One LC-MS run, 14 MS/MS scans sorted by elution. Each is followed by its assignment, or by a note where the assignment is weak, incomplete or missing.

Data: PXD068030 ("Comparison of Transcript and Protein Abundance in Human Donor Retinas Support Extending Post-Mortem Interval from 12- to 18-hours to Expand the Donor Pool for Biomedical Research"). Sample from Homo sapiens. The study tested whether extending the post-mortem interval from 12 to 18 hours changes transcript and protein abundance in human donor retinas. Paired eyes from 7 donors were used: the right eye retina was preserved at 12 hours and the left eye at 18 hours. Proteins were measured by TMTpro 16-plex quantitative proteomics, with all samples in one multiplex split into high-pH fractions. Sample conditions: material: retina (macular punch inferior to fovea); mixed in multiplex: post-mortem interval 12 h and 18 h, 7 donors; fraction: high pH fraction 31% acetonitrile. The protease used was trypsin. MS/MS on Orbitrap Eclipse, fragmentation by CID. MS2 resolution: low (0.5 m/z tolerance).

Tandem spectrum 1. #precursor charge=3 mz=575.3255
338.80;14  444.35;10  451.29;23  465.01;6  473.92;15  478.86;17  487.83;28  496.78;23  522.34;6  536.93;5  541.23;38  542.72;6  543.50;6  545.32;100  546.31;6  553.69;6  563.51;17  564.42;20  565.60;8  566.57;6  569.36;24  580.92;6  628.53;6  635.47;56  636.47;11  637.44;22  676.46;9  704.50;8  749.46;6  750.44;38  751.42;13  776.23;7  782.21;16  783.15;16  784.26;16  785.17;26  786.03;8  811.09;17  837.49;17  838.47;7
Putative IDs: {"(+304.21)-PFSNSHN(+0.98)ALK(+304.21)": "90%", "(+304.21)-PFSN(+0.98)SHNALK(+304.21)": "5%"}
The site of the modification is ambiguous.
Modified residues: a TMTpro tag on the N-terminus, deamidation on N7 and a TMTpro tag on K10
Cleavages seen: 4 of 9
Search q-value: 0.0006
Protein: Creatine kinase B-type (CKB, P12277)
Position in protein: 2-11
Annotated peaks (top candidate): 444.35 y(5)^2+ | 451.29 y(1) | 478.86 b(6)-H2O^2+ or y(6)-H2O^2+ | 487.83 y(6)^2+ or b(6)^2+ | 564.42 y(2) | 565.60 y(2) isotope | 569.36 prec-H2O^3+ | 580.92 b(8)^2+ | 628.53 b(9)-H2O^2+ | 635.47 y(3) | 637.44 b(9)^2+ | 750.44 y(4) or b(4) | 837.49 b(5) | 838.47 b(5) isotope

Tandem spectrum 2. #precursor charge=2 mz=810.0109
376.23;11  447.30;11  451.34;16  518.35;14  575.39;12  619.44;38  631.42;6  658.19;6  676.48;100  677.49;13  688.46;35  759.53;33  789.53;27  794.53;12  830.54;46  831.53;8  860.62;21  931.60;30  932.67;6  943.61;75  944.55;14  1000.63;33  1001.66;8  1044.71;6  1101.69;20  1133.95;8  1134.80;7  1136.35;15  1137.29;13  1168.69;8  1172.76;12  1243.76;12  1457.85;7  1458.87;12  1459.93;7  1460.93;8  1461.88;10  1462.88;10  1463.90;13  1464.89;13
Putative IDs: {"(+304.21)-AAAGIAAIGPAK(+304.21)": "99%"}
Modified residues: a TMTpro tag on the N-terminus and a TMTpro tag on K12
Cleavages seen: 10 of 11
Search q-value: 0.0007
Protein: Microtubule-associated protein 1B (MAP1B, P46821)
Position in protein: 810-821
Peptide ends: one end was not made by the enzyme
Annotated peaks: 376.23 b(1) | 447.30 b(2) | 451.34 y(1) | 518.35 b(3) | 575.39 b(4) | 619.44 y(3) | 676.48 y(4) | 677.49 y(4) isotope | 688.46 b(5) | 759.53 b(6) | 789.53 y(5) | 830.54 b(7) | 831.53 b(7) isotope | 860.62 y(6) | 931.60 y(7) | 932.67 y(7) isotope | 943.61 b(8) | 944.55 b(8) isotope | 1000.63 b(9) | 1001.66 b(9) isotope | 1044.71 y(8) | 1101.69 y(9) | 1168.69 b(11) | 1172.76 y(10) | 1243.76 y(11)

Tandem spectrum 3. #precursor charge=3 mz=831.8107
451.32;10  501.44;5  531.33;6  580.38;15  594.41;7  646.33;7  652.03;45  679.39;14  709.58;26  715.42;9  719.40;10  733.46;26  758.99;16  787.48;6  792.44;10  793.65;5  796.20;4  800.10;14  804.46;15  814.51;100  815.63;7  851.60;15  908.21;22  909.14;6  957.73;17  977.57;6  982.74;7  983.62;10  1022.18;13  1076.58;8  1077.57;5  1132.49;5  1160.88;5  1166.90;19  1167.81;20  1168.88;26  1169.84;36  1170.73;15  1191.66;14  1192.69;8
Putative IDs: {"(+304.21)-K(+304.21)YTWN(+0.98)DVGQLVEK(+304.21)": "98%"}
Modified residues: a TMTpro tag on the N-terminus, a TMTpro tag on K1, deamidation on N5 and a TMTpro tag on K13
Cleavages seen: 10 of 12
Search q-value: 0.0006
Protein: Glycogen debranching enzyme (AGL, P35573)
Position in protein: 191-203
Annotated peaks: 451.32 y(1) | 501.44 b(3)^2+ | 580.38 y(2) | 594.41 b(4)^2+ | 652.03 b(5)^2+ | 679.39 y(3) | 709.58 b(6)^2+ or a(1) | 758.99 b(7)^2+ | 787.48 b(8)^2+ | 792.44 y(4) | 851.60 b(9)^2+ | 908.21 b(10)^2+ | 957.73 b(11)^2+ | 977.57 y(6) | 983.62 b(3)-H2O | 1022.18 b(12)^2+ | 1076.58 y(7) | 1077.57 y(7) isotope | 1191.66 y(8) | 1192.69 y(8) isotope

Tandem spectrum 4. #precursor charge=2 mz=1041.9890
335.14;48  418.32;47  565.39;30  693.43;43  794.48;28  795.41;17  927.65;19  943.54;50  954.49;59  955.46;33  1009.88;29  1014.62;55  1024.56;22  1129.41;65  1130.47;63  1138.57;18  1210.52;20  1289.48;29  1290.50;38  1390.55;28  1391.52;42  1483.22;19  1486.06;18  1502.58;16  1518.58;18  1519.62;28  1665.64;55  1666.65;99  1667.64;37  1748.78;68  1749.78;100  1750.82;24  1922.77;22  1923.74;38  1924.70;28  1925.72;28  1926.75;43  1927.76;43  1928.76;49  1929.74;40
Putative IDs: {"(+304.21)-IFQTC(+57.02)PSANYFDC(+57.02)R": "99%"}
Modified residues: a TMTpro tag on the N-terminus, carbamidomethylation on C5 and carbamidomethylation on C13
Cleavages seen: 7 of 13
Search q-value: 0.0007
Protein: Proteasome subunit alpha type-1 (PSMA1, P25786)
Position in protein: 144-157
Peptide ends: one end was not made by the enzyme
Annotated peaks: 335.14 y(2) | 418.32 b(1) | 565.39 b(2) | 693.43 b(3) | 794.48 b(4) | 795.41 b(4) isotope | 954.49 b(5) | 955.46 b(5) isotope | 1129.41 y(9) | 1138.57 b(7) | 1289.48 y(10) | 1390.55 y(11) | 1518.58 y(12) | 1665.64 y(13) | 1748.78 b(12)

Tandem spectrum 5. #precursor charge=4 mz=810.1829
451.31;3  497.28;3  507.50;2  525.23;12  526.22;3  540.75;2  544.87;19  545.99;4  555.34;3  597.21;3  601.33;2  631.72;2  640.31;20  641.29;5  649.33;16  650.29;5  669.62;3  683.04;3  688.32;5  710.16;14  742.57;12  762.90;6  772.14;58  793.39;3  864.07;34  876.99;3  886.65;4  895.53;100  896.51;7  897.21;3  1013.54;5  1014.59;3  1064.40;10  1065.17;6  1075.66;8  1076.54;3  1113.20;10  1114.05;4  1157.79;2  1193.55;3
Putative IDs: {"(+304.21)-SSAVPPGLPVYLDLC(+57.02)YIPN(+0.98)HSNSK(+304.21)": "65%", "(+304.21)-SSAVPPGLPVYLDLC(+57.02)YIPNHSN(+0.98)SK(+304.21)": "20%"}
The site of the modification is ambiguous.
Protein: Microtubule-associated protein 1B (MAP1B, P46821)
Position in protein: 2347-2370
Annotated peaks (top candidate): 544.87 y(7)^2+ | 601.33 y(8)^2+ | 649.33 b(4) | 650.29 b(4) isotope | 683.04 y(9)^2+ | 710.16 y(15)^3+ | 742.57 y(16)^3+ | 762.90 y(10)^2+ | 864.07 y(20)^3+ | 876.99 y(12)^2+ | 1013.54 b(8) | 1014.59 b(8) isotope | 1064.40 y(15)^2+ | 1075.66 b(17)^2+ | 1113.20 y(16)^2+

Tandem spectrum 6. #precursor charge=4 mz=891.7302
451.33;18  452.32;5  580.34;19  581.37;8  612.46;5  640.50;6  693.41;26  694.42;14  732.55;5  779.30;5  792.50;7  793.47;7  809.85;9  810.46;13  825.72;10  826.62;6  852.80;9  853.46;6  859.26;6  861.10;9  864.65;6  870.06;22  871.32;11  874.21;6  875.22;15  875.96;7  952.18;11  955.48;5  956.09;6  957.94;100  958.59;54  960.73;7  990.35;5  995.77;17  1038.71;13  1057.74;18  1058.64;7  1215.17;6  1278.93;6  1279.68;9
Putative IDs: {"(+304.21)-K(+304.21)AEGDLGPSWVC(+57.02)GFSNLESQVLEK(+304.21) with an M+1 precursor": "75%", "(+304.21)-K(+304.21)AEGDLGPSWVC(+57.02)GFSN(+0.98)LESQVLEK(+304.21)": "10%"}
A deamidated peptide is hard to tell from a heavier isotope of the unmodified one.
Protein: Tubulin-specific chaperone C (TBCC, Q15814)
Position in protein: 173-196
Annotated peaks (top candidate): 451.33 y(1) | 452.32 y(1) isotope | 580.34 y(2) | 581.37 y(2) isotope | 640.50 b(7)^2+ | 693.41 y(3) | 694.42 y(3) isotope | 732.55 b(9)^2+ | 792.50 y(4) | 825.72 b(10)^2+ | 875.22 b(11)^2+ | 955.48 b(12)^2+ | 957.94 y(14)^2+ | 1278.93 b(18)^2+ | 1279.68 b(7)

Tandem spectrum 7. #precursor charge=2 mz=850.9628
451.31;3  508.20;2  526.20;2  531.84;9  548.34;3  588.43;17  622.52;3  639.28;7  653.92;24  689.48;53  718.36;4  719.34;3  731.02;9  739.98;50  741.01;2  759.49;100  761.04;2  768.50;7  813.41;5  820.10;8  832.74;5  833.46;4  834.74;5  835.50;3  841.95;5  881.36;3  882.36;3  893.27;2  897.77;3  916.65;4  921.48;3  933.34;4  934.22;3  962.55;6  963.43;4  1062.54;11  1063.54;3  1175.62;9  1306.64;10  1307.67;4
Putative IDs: {"(+304.21)-LSTAQSAVLMATGF": "90%"}
Modified residues: a TMTpro tag on the N-terminus
Cleavages seen: 3 of 13
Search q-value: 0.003
Protein: Mitochondrial pyruvate carrier 2 (MPC2, O95563)
Position in protein: 67-80
Peptide ends: one end was not made by the enzyme
Annotated peaks: 508.20 y(5)-H2O | 526.20 y(5) | 588.43 b(3)-H2O | 639.28 y(6) | 841.95 prec-H2O^2+ | 1062.54 b(8) | 1063.54 b(8) isotope | 1175.62 b(9) | 1306.64 b(10) | 1307.67 b(10) isotope

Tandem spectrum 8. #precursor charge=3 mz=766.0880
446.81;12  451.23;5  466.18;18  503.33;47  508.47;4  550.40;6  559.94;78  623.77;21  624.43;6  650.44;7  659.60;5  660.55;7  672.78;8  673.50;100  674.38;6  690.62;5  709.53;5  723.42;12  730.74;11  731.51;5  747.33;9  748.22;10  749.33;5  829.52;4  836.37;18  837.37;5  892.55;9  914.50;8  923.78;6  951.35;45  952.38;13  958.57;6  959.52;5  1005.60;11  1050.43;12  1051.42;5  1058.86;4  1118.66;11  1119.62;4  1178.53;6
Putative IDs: {"(+304.21)-VFVIELLQVDAPSDYQR": "99%"}
Modified residues: a TMTpro tag on the N-terminus
Cleavages seen: 8 of 16
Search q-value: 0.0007
Protein: Aryl-hydrocarbon-interacting protein-like 1 (AIPL1, Q9NZN9)
Position in protein: 148-164
Peptide ends: one end was not made by the enzyme
Annotated peaks: 446.81 b(5)^2+ | 466.18 y(3) | 503.33 b(6)^2+ | 559.94 b(7)^2+ | 623.77 b(8)^2+ | 650.44 b(3) | 673.50 b(9)^2+ | 730.74 b(10)^2+ | 747.33 y(6)-H2O | 748.22 y(6)-NH3 | 749.33 y(6)-NH3 isotope | 836.37 y(7) | 837.37 y(7) isotope | 892.55 b(5) | 951.35 y(8) | 952.38 y(8) isotope | 1005.60 b(6) | 1050.43 y(9) | 1051.42 y(9) isotope | 1118.66 b(7) | 1119.62 b(7) isotope | 1178.53 y(10)

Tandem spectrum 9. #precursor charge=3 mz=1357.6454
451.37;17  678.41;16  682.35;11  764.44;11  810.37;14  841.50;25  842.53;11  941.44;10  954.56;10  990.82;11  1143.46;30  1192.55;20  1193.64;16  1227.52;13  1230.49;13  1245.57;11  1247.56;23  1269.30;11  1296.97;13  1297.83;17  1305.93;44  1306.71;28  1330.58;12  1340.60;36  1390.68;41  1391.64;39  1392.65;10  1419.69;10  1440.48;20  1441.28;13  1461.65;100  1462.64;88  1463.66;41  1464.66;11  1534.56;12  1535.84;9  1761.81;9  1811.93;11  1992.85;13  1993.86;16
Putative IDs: {"(+304.21)-SSWVMTC(+57.02)AYAPSGNYVAC(+57.02)GGLDNIC(+47.98)SIYNLK(+304.21)": "40%"}
Annotated peaks: 451.37 y(1) | 678.41 y(3) | 764.44 b(4) | 841.50 y(4) | 842.53 y(4) isotope | 954.56 y(5) | 990.82 b(15)^2+ | 1192.55 y(7) | 1193.64 y(7) isotope | 1227.52 b(8) | 1269.30 b(21)^2+ | 1305.93 y(21)^2+ | 1390.68 b(9) | 1391.64 b(9) isotope | 1419.69 y(9) | 1440.48 b(24)^2+ | 1461.65 b(10) | 1462.64 b(10) isotope | 1761.81 y(13) | 1992.85 y(15) | 1993.86 y(15) isotope

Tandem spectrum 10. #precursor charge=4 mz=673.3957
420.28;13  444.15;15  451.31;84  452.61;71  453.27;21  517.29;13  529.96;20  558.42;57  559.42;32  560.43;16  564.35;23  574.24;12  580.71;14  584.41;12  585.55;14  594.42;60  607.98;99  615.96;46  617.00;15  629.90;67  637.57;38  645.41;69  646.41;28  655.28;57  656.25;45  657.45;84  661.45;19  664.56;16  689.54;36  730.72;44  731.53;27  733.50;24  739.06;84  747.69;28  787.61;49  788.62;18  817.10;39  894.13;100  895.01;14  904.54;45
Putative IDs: {"(+304.21)-N(+0.98)LISPDLGVVFLNVPENLK(+304.21)": "95%"}
Modified residues: a TMTpro tag on the N-terminus, deamidation on N1 and a TMTpro tag on K19
Cleavages seen: 9 of 18
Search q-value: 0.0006
Protein: Microtubule-associated protein 1B (MAP1B, P46821)
Position in protein: 348-366
Annotated peaks: 420.28 b(1) | 451.31 y(1) | 529.96 b(7)^2+ | 564.35 y(2) | 607.98 b(9)^2+ | 657.45 b(10)^2+ | 661.45 y(3)-NH3 | 689.54 y(9)^2+ | 733.50 b(4) | 739.06 y(10)^2+ | 787.61 b(12)^2+ | 817.10 y(12)^2+ | 894.13 b(14)^2+ | 904.54 y(5)

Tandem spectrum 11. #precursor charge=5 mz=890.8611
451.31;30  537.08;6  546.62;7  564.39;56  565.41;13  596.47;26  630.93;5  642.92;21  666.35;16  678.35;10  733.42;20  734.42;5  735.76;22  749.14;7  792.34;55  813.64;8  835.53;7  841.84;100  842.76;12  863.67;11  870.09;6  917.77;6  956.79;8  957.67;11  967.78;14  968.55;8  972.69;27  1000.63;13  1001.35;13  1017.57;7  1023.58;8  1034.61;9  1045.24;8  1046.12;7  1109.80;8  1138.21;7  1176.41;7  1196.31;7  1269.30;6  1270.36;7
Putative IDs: {"(+304.21)-ATQQPFDVSAFNASYSDSGLFGIYTISQATAAGDVIK(+304.21) with an M+1 precursor": "60%"}
Annotated peaks: 451.31 y(1) | 564.39 y(2) | 565.41 y(2) isotope | 596.47 b(8)^2+ | 733.42 b(4) | 734.42 b(4) isotope | 835.53 y(5) | 841.84 b(13)^2+ | 956.79 y(16)^2+ | 1196.31 b(20)^2+

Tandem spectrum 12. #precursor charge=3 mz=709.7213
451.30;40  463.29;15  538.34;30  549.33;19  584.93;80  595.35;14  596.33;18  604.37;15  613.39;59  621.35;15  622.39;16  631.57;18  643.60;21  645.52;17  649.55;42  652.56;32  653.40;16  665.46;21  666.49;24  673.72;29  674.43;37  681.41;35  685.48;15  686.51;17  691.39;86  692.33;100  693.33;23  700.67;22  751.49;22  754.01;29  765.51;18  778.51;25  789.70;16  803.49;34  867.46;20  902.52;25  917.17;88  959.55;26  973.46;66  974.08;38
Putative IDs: {"(+304.21)-VTFLC(+57.02)GDAGPLAVGAVIY": "90%"}
Modified residues: a TMTpro tag on the N-terminus and carbamidomethylation on C5
Cleavages seen: 10 of 17
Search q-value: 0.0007
Protein: LanC-like protein 2 (LANCL2, Q9NS86)
Position in protein: 145-162
Peptide ends: one end was not made by the enzyme
Annotated peaks: 613.39 b(9)^2+ | 621.35 y(6) | 652.56 b(3) | 653.40 b(3) isotope | 674.43 y(7)-H2O | 692.33 y(7) | 693.33 y(7) isotope | 754.01 b(12)^2+ | 765.51 b(4) | 803.49 b(13)^2+ | 867.46 b(15)^2+ | 902.52 y(9) | 917.17 b(16)^2+ | 959.55 y(10) | 973.46 b(17)^2+

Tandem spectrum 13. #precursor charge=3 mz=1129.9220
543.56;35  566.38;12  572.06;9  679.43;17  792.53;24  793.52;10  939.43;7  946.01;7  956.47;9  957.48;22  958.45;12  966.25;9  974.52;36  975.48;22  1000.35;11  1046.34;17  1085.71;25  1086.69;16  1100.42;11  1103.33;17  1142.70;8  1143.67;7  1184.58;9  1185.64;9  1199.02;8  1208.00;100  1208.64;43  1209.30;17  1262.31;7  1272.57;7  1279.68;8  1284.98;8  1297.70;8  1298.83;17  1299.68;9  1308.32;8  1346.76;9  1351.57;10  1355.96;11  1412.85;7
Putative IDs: {"FNIGGPTSSIPILC(+57.02)SYFFDEGPPVLLDK(+304.21)": "90%"}
Modified residues: carbamidomethylation on C14 and a TMTpro tag on K28
Cleavages seen: 10 of 27
Protein: Retinol-binding protein 3 (RBP3, P10745)
Position in protein: 1083-1110
Annotated peaks: 543.56 y(7)^2+ | 566.38 y(2) | 572.06 y(8)^2+ | 679.43 y(3) | 792.53 y(4) | 793.52 y(4) isotope | 956.47 b(10)-H2O | 966.25 y(14)^2+ | 974.52 b(10) | 975.48 b(10) isotope | 1046.34 y(15)^2+ | 1085.71 y(7) | 1086.69 y(7) isotope | 1142.70 y(8) | 1143.67 y(8) isotope | 1184.58 b(12) | 1208.00 y(18)^2+ | 1279.68 b(13)-H2O | 1297.70 b(13) | 1298.83 b(24)^2+ or y(20)-H2O^2+ | 1351.57 y(21)^2+

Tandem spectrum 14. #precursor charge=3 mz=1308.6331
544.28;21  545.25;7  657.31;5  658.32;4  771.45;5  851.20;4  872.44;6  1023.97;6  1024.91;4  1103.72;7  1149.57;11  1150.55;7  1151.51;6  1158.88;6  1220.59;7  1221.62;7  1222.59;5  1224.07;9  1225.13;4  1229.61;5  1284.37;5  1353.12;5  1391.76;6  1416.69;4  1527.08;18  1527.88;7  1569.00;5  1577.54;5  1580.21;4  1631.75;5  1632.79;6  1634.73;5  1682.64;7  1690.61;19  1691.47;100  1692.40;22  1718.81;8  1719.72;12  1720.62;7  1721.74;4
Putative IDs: {"(+304.21)-NM(+15.99)ALFEEEMDTSPMVSSLLSGLANYTNLPQGSR with an M+1 precursor": "45%", "(+304.21)-N(+0.98)M(+15.99)ALFEEEMDTSPMVSSLLSGLANYTNLPQGSR": "20%", "(+304.21)-N(+0.98)MALFEEEM(+15.99)DTSPMVSSLLSGLANYTNLPQGSR": "10%"}
Annotated peaks (top candidate): 544.28 y(5) | 545.25 y(5) isotope | 657.31 y(6) | 771.45 y(7) | 872.44 y(8) | 1149.57 y(10) | 1150.55 y(10) isotope | 1220.59 y(11) | 1224.07 b(19)^2+ | 1631.75 b(11) | 1632.79 b(11) isotope | 1634.73 y(30)-H2O^2+ | 1690.61 b(28)^2+ | 1718.81 b(12)